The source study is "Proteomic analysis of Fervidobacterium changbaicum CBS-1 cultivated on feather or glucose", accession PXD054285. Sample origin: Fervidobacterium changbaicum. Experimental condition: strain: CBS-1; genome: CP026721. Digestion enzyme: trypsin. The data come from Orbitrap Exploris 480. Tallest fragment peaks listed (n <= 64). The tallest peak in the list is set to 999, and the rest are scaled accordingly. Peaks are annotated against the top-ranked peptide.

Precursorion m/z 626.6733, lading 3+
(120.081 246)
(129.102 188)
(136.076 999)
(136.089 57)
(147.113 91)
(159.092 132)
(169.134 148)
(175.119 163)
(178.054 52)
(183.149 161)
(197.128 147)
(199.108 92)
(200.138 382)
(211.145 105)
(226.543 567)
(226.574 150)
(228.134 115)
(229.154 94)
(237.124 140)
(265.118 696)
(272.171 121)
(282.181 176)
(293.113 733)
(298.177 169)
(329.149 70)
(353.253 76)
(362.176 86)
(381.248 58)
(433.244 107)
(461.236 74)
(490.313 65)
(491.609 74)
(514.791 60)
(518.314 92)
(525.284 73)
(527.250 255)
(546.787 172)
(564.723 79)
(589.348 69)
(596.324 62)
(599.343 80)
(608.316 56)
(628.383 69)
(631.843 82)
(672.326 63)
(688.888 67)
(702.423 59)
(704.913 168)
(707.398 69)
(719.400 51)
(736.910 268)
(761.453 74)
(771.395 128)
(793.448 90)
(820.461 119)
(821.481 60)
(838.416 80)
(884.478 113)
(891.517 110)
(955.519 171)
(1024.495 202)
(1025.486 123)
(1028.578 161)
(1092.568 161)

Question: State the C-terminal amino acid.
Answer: Arginine, written R.

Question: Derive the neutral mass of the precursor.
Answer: 1876.998 Da, i.e. (m/z − 1.00728) × 3.

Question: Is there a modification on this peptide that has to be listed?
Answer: Yes, record oxidation on M12.

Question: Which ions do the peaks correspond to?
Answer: 175.12 [y1], 525.28 [y5], 672.33 [y6], 771.40 [y7], 884.48 [y8], 955.52 [y9], 1092.57 [y10], 546.79 [y10^2+], 596.32 [y11^2+], 631.84 [y12^2+], 736.91 [y14^2+], 491.61 [y14^3+], 793.45 [y15^2+], 293.11 [b2], 707.40 [y7-CH4SO], 891.52 [y9-CH4SO], 1028.58 [y10-CH4SO], 514.79 [y10-CH4SO^2+], 704.91 [y14-CH4SO^2+], 761.45 [y15-CH4SO^2+], 265.12 [a2], 282.18 [int(PLA)], 381.25 [int(PLAV)], 589.35 [int(PLAVHA)], 136.08 [imm(Y)]

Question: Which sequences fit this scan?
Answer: YELPLAVHAIVM[+15.9949]GGHVR
ID confidence: confident, 99%